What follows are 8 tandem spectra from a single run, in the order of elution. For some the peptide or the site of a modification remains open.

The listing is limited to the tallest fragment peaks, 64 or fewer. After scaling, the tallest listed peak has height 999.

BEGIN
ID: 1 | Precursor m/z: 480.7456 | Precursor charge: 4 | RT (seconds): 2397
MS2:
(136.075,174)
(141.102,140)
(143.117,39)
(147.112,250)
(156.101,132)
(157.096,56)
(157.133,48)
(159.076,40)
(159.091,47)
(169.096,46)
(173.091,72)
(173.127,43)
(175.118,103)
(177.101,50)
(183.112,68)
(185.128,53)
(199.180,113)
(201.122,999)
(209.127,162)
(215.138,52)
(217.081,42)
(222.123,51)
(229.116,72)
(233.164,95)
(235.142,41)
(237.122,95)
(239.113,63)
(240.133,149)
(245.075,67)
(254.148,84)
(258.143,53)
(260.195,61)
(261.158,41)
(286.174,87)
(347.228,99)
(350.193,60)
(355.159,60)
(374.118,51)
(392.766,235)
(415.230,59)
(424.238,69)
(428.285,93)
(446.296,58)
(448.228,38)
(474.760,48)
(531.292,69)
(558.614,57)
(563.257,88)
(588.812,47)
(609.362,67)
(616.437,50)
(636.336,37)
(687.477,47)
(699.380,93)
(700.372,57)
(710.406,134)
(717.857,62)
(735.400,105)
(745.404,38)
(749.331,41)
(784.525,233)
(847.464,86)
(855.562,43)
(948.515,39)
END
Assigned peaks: 147.11 y1, 260.20 y2, 347.23 y3, 446.30 y4, 609.36 y5, 710.41 y6, 847.46 y7, 424.24 y7++, 948.52 y8, 474.76 y8++, 717.86 y12++, 229.12 b2, 428.29 y4-H2O, 215.14 y4-NH3++, 415.23 y7-H2O++, 201.12 a2, 217.08 internal DE-CO, 239.11 internal TH, 240.13 internal EK-H2O, 245.08 internal DE, 258.14 internal EK, 374.12 internal DEE, 136.08 Y immonium
Best hit: DIEKDEELTHTYVSLK
Conf.: 99%
Other contenders: none
Elemental formula: C84H134N20O31
Precursor neutral mass: 1918.953 Da

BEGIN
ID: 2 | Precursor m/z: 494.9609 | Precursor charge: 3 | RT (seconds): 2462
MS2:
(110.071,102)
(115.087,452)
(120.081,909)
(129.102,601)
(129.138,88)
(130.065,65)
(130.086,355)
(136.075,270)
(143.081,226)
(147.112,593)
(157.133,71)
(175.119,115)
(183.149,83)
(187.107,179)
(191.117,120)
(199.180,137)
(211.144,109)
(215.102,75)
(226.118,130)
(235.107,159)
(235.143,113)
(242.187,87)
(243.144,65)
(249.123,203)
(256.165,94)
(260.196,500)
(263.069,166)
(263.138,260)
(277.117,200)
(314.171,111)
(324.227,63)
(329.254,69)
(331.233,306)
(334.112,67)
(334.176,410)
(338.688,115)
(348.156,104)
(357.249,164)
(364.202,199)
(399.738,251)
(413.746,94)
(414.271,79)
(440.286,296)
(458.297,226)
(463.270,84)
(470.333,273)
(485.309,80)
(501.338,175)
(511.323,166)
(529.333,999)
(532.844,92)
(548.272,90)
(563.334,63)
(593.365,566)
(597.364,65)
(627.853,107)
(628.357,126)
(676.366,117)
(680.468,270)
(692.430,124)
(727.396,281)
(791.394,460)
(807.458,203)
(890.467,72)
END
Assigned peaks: 147.11 y1, 260.20 y2, 470.33 y4, 680.47 y6, 532.84 y10++, 597.36 y11++, 143.08 b2, 129.10 y1-H2O, 130.09 y1-NH3, 242.19 y2-H2O, 115.09 a2, 324.23 internal LPI, 348.16 internal AFE, 120.08 F immonium
Best hit: AAFEAANKPLPILK
Conf.: 99%
Other contenders: none
Elemental formula: C70H115N17O18
Precursor neutral mass: 1481.861 Da

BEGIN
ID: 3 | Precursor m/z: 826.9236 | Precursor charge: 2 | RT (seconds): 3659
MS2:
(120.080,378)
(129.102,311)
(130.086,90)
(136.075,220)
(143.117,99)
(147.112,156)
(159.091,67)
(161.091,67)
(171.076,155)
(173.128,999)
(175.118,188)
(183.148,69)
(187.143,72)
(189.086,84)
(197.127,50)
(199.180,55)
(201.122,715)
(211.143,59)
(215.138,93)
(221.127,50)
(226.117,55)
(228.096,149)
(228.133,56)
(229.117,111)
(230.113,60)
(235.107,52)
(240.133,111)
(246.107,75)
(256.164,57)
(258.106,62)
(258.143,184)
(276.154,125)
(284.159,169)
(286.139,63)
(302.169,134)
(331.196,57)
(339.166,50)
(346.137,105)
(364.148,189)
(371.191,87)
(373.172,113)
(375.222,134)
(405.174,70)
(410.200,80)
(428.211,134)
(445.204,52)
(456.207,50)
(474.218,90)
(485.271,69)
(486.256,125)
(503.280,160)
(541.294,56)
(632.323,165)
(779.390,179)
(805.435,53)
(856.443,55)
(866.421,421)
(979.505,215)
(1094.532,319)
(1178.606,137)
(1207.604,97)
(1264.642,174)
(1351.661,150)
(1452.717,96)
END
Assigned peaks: 147.11 y1, 276.15 y2, 375.22 y3, 503.28 y4, 632.32 y5, 779.39 y6, 866.42 y7, 979.51 y8, 1094.53 y9, 1207.60 y10, 1264.64 y11, 1351.66 y12, 1452.72 y13, 201.12 b2, 302.17 b3, 129.10 y1-H2O, 130.09 y1-NH3, 258.14 y2-H2O, 485.27 y4-H2O, 486.26 y4-NH3, 284.16 b3-H2O, 371.19 b4-H2O, 428.21 b5-H2O, 541.29 b6-H2O, 856.44 b9-H2O, 173.13 a2, 161.09 internal TS-CO, 171.08 internal TS-H2O, 187.14 internal LT-CO, 189.09 internal TS, 197.13 internal LT-H2O, 215.14 internal LT, 228.10 internal TSG-H2O, 228.13 internal QV, 229.12 internal LD, 230.11 internal EQ-CO, 235.11 internal SF, 246.11 internal TSG, 258.11 internal EQ, 286.14 internal GLD, 346.14 internal SFE-H2O, 364.15 internal SFE, 373.17 internal SGLD, 405.17 internal FEQ, 120.08 F immonium
Best hit: SLTSGLDLSFEQVEK
Conf.: 99%
Other contenders: none
Elemental formula: C72H117N17O27
Precursor neutral mass: 1651.833 Da

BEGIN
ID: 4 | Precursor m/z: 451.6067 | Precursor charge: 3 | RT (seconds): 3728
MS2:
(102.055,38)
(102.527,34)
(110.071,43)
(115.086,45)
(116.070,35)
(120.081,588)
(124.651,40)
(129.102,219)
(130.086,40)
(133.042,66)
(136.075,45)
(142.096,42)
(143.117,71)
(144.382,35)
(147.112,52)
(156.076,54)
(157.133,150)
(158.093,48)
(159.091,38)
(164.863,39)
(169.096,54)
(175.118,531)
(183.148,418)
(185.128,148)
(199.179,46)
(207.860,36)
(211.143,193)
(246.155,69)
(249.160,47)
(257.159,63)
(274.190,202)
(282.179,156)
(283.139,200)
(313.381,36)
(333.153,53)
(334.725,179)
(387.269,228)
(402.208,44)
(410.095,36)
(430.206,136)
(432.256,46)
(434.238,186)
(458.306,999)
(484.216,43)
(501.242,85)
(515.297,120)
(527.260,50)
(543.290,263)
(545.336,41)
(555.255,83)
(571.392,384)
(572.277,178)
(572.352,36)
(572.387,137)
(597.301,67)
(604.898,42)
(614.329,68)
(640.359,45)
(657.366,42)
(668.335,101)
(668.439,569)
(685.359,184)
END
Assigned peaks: 175.12 y1, 274.19 y2, 387.27 y3, 458.31 y4, 571.39 y5, 668.44 y6, 334.73 y6++, 211.14 b2, 282.18 b3, 543.29 b5, 614.33 b6, 685.36 b7, 158.09 y1-NH3, 257.16 y2-NH3, 597.30 b6-NH3, 668.34 b7-NH3, 183.15 a2, 515.30 a5, 657.37 a7, 157.13 internal LA-CO, 169.10 internal PA, 185.13 internal LA, 283.14 internal PAN, 333.15 internal ANF, 430.21 internal PANF, 501.24 internal PANFA, 572.28 internal PANFAA, 120.08 F immonium
Best hit: LPANFAAPLAIVR
Conf.: 99%
Other contenders: none
Elemental formula: C64H105N17O15
Precursor neutral mass: 1351.798 Da

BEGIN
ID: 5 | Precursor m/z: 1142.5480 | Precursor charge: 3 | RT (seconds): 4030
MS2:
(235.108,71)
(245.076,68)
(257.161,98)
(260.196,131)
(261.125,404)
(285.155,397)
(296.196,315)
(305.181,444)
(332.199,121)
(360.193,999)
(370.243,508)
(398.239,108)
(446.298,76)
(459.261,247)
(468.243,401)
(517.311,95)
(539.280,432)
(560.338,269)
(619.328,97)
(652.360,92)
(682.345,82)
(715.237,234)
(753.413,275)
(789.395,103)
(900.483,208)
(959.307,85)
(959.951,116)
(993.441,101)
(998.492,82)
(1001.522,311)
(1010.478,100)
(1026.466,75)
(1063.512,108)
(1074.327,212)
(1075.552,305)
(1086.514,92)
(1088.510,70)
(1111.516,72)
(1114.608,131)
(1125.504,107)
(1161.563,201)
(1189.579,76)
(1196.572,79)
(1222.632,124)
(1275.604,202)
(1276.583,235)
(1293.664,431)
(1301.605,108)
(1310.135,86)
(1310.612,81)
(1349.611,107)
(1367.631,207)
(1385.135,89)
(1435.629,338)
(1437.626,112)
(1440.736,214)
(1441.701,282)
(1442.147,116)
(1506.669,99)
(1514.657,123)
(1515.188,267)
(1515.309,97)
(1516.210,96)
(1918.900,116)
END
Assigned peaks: 260.20 y2, 446.30 y4, 560.34 y5, 1075.55 y10, 1222.63 y11, 1293.66 y12, 1440.74 y13, 789.40 y14++, 1918.90 y17, 959.95 y17++, 1010.48 y18++, 1310.14 y23++, 1367.63 y24++, 285.16 b4, 398.24 b5, 993.44 b18++, 1301.61 y23-NH3++, 257.16 a4, 370.24 a5
Best hit: GLGGIFFDDQNNKTPDEHFAFSEEAVNSVIK
Conf.: 90%
Other contenders: none
Elemental formula: C153H225N39O51
Precursor neutral mass: 3424.622 Da

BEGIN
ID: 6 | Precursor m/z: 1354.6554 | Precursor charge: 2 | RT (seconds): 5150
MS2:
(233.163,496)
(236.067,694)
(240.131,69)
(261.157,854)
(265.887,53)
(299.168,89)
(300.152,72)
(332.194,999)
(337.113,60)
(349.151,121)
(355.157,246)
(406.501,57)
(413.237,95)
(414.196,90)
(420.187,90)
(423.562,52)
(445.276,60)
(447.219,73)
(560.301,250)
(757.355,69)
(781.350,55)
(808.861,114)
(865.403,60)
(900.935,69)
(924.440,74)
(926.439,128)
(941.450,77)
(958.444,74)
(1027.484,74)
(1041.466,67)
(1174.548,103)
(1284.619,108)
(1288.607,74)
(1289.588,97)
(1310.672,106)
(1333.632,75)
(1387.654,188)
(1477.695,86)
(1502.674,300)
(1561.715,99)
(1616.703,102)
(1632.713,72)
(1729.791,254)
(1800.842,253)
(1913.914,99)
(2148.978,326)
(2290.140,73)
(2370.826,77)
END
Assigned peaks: 236.07 y2, 349.15 y3, 420.19 y4, 2148.98 y21, 261.16 b2, 332.19 b3, 445.28 b4, 560.30 b5, 924.44 b17++, 233.16 a2, 240.13 internal PAA, 299.17 internal GGIA, 300.15 internal ALD, 355.16 internal DPAA, 413.24 internal LALD
Best hit: FLALDPAADYITGHTFNVDGGIAIGC(cam)
Conf.: 90%
Other contenders: none
Elemental formula: C122H182N30O38S
Precursor neutral mass: 2707.296 Da

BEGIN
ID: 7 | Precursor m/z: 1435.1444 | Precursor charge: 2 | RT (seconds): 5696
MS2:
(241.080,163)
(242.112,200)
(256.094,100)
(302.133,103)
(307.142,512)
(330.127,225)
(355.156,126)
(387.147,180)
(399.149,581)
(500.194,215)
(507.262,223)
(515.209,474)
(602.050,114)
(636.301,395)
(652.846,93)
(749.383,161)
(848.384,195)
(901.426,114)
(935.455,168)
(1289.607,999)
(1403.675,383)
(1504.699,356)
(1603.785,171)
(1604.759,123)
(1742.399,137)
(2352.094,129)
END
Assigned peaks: 307.14 y2, 507.26 y4, 636.30 y5, 749.38 y6, 935.46 y7, 1289.61 y10, 1403.68 y11, 1504.70 y12, 1603.79 y13, 2352.09 y20, 330.13 b3, 241.08 b2-H2O, 399.15 b4-H2O, 500.19 b5-H2O, 302.13 a3, 387.15 internal PSSD, 515.21 internal PSSDQ
Best hit: (ac)-TDASTPSSDQSFVTNPEQWLESLC(cam)K
Conf.: 90%
Other contenders: none
Elemental formula: C122H185N31O47S
Precursor neutral mass: 2868.274 Da

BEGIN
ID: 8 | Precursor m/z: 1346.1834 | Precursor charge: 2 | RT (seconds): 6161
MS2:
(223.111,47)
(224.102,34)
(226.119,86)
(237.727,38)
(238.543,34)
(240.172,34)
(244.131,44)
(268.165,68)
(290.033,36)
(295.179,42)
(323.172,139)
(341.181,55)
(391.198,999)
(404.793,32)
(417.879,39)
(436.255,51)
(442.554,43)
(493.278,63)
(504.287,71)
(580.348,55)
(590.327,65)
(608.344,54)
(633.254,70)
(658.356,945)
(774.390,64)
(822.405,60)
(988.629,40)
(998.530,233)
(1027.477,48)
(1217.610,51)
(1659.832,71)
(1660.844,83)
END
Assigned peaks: 223.11 y2, 391.20 y4, 504.29 y5, 658.36 y7, 998.53 y11, 268.17 b3-CH4SO, 226.12 internal PAG, 244.13 internal GSV, 341.18 internal PGSV, 436.26 internal PGLPA, 493.28 internal PGLPAG
Best hit: LAM(ox)LGFASYVANYYIPGSVPGLPAGF
Conf.: 60%
Other contenders: none
Precursor neutral mass: 2690.352 Da

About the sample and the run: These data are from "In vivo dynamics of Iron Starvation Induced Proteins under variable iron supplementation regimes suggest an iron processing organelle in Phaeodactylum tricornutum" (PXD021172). The biological source of the sample is Phaeodactylum tricornutum. The study follows the in vivo localisation of fluorescently tagged iron starvation induced proteins in the diatom Phaeodactylum tricornutum under different iron sources and iron status. A global proteomic analysis compared iron-deficient cells with iron-deficient cells exposed to the siderophore-analogue gallium-desferrichrome (Ga(III)-DFCH) to identify cellular responses to siderophores. Recorded for this sample: material: cells. Enzyme used for proteolysis: trypsin. Mass spectrometer used: Q Exactive Plus.